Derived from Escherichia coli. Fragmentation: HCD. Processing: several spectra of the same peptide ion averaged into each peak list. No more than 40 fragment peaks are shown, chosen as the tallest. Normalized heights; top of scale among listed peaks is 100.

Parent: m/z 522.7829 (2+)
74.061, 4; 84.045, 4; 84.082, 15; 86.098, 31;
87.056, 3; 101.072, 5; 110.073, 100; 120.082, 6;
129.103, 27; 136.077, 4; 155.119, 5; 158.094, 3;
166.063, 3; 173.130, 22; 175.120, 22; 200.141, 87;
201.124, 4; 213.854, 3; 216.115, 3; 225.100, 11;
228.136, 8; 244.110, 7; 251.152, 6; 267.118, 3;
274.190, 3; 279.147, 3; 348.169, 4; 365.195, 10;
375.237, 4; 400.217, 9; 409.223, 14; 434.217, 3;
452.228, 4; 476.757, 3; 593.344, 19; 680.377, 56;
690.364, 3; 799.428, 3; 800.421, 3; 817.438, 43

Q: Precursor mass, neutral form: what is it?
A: First m/z − 1.00728, then × 2: 1043.551 Da.

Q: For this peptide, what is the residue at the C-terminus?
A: Arginine (R).

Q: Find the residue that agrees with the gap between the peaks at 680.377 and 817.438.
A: Here the gap is 137.061, a match for histidine (H) with its residue mass of 137.059.

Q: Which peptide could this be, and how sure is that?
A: [Carbamidomethyl]-GLHSAFTVR (secure)

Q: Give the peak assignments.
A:
ion	m/z
Imm-T	74.06
Imm-L/I	86.10
a1	87.06
Imm-H	110.07
Imm-F	120.08
y1-NH3	158.09
internal TV-CO	173.13
y1	175.12
a2	200.14
internal TV	201.12
internal HS	225.10
b2	228.14
internal LH	251.15
y2	274.19
b3	365.20
y3	375.24
y7-H2O 2+	400.22
y7 2+	409.22
b4-H2O	434.22
b4	452.23
y5	593.34
y6	680.38
y7-H2O	799.43
y7	817.44

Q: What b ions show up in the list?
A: b2, b3 and b4.